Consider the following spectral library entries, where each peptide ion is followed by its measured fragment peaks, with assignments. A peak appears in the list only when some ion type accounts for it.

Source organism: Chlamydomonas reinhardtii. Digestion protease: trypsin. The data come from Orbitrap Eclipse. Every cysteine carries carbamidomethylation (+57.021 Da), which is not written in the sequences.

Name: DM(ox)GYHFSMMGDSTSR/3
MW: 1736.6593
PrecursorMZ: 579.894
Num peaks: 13
175.1189 11 y1
263.0696 11 b2
363.1988 10 y3
377.1638 9 y7++
450.2305 38 y4
565.2580 19 y5
620.2128 8 b5
622.2791 100 y6
735.3094 10 y7-H2O
753.3193 30 y7
854.3127 13 b7
884.3600 8 y8
985.3535 12 b8
How sure: very high, 99%

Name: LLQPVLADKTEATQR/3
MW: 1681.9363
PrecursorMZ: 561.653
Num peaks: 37
169.1335 6 int(PV-CO)
175.1189 2 y1
197.1283 8 int(PV)
199.1804 27 a2
226.1186 1 int(QP)
227.1754 16 b2
242.1498 4 int(LQ)
310.2126 4 int(PVL)
355.2337 11 b3
381.2499 2 int(PVLA)
404.2256 2 y3
417.2274 2 y7++
443.5772 2 y12+++
474.7413 3 y8++
475.2625 7 y4
486.2636 4 y13+++
496.2768 2 int(PVLAD)
501.2546 1 y9-H2O++
510.2598 9 y9++
557.7967 2 y10-H2O++
566.8017 17 y10++
604.3051 6 y5
616.3358 6 y11++
624.3723 1 int(PVLADK)
655.8569 2 y12-H2O++
664.8624 100 y12++
705.3525 11 y6
719.8860 20 y13-H2O++
720.3806 37 y13-NH3++
728.8912 21 y13++
785.4330 4 y14++
833.4473 7 y7
948.4739 9 y8
1019.5109 12 y9
1132.5948 8 y10
1231.6632 3 y11
1328.7181 1 y12
How sure: very high, 99%

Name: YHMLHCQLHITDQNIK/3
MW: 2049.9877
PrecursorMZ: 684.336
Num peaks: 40
223.1554 4 int(LH-CO)
251.1502 6 int(LH)
260.1968 7 y2
269.1067 4 int(HM)
298.0970 3 int(HC)
301.1295 100 b2
374.2399 5 y3
382.1909 8 int(HML)
432.1700 36 b3
459.1833 4 int(TDQN)
484.2878 4 y4-H2O
484.7615 14 y8++
485.7045 9 b7++
502.2982 17 y4
539.2396 5 int(LHCQ)
542.2471 5 b8++
545.2542 7 b4
610.7761 26 b9++
617.3253 6 y5
629.9819 38 y15+++
667.3180 9 b10++
678.3336 6 precursor-H2O+++
678.6644 9 precursor-NH3+++
682.3134 5 b5
718.3727 34 y6
753.8773 33 y12++
775.3553 18 b12++
810.4192 30 y13++
831.4564 29 y7
839.3843 12 b13++
842.3432 3 b6
867.4294 6 y14-NH3++
875.9395 82 y14++
896.4056 25 b14++
952.9479 10 b15++
968.5154 21 y8
970.4020 5 b7
1081.5992 5 y9
1083.4860 17 b8
1369.6877 5 y11
How sure: very high, 99%